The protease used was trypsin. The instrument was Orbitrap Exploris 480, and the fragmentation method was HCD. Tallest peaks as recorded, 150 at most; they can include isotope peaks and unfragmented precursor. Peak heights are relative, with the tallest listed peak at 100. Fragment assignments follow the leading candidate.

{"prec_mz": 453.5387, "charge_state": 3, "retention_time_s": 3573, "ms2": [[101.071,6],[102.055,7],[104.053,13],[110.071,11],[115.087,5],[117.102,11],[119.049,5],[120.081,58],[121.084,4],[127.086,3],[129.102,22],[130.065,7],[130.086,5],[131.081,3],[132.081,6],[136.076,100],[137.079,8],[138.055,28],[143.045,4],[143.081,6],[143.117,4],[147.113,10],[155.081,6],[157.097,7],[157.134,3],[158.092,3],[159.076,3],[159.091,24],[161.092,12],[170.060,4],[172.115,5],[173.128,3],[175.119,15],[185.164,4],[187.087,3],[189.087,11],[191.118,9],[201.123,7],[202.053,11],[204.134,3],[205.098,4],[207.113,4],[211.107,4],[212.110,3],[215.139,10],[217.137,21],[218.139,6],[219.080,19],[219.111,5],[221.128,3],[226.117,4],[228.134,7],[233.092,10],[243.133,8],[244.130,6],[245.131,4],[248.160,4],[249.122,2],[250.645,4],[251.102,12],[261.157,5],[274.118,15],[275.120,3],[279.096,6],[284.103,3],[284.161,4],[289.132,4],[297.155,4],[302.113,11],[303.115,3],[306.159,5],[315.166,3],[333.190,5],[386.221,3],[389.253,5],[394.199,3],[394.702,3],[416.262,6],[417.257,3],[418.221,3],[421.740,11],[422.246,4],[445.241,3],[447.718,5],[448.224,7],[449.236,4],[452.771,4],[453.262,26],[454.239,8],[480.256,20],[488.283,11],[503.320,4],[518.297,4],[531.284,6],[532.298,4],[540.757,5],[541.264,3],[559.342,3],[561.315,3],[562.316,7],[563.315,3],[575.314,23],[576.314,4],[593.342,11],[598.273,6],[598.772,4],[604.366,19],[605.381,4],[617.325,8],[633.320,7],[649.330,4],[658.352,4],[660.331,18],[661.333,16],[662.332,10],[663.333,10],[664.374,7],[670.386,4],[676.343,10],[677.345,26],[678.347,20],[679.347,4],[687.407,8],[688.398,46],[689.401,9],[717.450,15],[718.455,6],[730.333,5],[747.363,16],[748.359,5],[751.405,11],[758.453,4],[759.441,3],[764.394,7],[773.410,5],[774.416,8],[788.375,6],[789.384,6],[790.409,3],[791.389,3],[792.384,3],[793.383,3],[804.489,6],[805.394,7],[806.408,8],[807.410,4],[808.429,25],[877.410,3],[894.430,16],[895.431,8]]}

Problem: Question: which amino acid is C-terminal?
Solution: Lysine (K).

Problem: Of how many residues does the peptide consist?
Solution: 10 residues.

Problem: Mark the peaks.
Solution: y1 at 147.113 | y2 at 261.157 | y2++ at 131.081 | y3 at 389.253 | y4 at 518.297 | y5 at 633.320 | y6 at 747.363 | y7 at 894.430 | y7++ at 447.718 | y8++ at 540.757 | y9++ at 598.273 | b2 at 279.096 | y1-H2O at 129.102 | y1-NH3 at 130.086 | y2-NH3 at 244.130 | y4-H2O++ at 250.645 | y6-NH3 at 730.333 | y7-NH3 at 877.410 | a2 at 251.102 | imm E at 102.055 | imm F at 120.081 | imm Y at 136.076 | imm W at 159.091 | imm F isotope at 121.084 | imm Y isotope at 137.079 | y9++ isotope at 598.772 | y6 isotope at 748.359 | y7 isotope at 895.431

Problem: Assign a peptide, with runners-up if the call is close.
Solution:
1. YDWFNDEKNK - 0.99
Likely also present: VGSAIFGTR, 2+, precursor 454.25. Ions: b2 at 157.097 | y1 at 175.119 | b4 at 315.166 | y3 at 333.190 | y4 at 480.256 | b6 at 575.314 | y5 at 593.342 | y6 at 664.374 | y7 at 751.405 | y8 at 808.429